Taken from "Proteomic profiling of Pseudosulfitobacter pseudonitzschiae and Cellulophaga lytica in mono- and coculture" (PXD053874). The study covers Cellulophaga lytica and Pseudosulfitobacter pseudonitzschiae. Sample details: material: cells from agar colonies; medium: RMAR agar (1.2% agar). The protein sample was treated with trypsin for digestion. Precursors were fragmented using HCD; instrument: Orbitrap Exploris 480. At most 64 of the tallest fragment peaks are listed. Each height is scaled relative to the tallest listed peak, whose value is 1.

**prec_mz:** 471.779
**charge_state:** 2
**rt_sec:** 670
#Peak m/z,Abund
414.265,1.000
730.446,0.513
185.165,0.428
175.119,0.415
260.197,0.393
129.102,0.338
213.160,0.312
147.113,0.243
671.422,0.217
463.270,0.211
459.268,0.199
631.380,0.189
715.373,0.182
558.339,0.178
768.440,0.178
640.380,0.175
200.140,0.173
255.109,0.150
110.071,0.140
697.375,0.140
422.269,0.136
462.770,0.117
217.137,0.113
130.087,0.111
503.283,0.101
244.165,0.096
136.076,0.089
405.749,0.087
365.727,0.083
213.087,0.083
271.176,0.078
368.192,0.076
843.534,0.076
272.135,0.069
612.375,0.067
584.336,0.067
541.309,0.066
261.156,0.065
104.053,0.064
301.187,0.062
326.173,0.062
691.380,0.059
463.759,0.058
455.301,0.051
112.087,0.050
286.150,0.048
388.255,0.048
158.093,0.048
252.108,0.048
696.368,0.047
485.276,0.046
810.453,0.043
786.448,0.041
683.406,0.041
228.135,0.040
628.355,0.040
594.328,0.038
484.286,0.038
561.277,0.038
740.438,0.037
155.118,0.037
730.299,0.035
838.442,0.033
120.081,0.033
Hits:
1. DRLVGVQR: 0.99
PTMs: none
Calculated mass: 941.5407 Da
Matched intensity: 39%
Bond coverage: 7 of 7
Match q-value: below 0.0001
From protein: Small ribosomal subunit protein uS5 (rpsE, F0RF09)
Location: 20-27
Species: Cellulophaga lytica
Residues whose order the peaks leave open: none
Peak identities: 414.27 is y7++, 175.12 is y1, 671.42 is y6, 463.27 is precursor-NH3++, 459.27 is y4, 558.34 is y5, 768.44 is b7, 640.38 is b6, 255.11 is b2-NH3, 462.77 is precursor-H2O++, 405.75 is y7-NH3++, 368.19 is b3-NH3, 272.14 is b2, 541.31 is b5, 112.09 is R-NH3 immonium, 286.15 is y2-NH3, 158.09 is y1-NH3, 484.29 is b4, 740.44 is a7
Another precursor seems to contribute: VIVKDGAIK (2+, m/z 471.80): 147.11 is y1, 213.16 is b2, 260.20 is y2, 388.26 is y4, 503.28 is y5, 612.38 is b6, 631.38 is y6, 683.41 is b7, 730.45 is y7, 843.53 is y8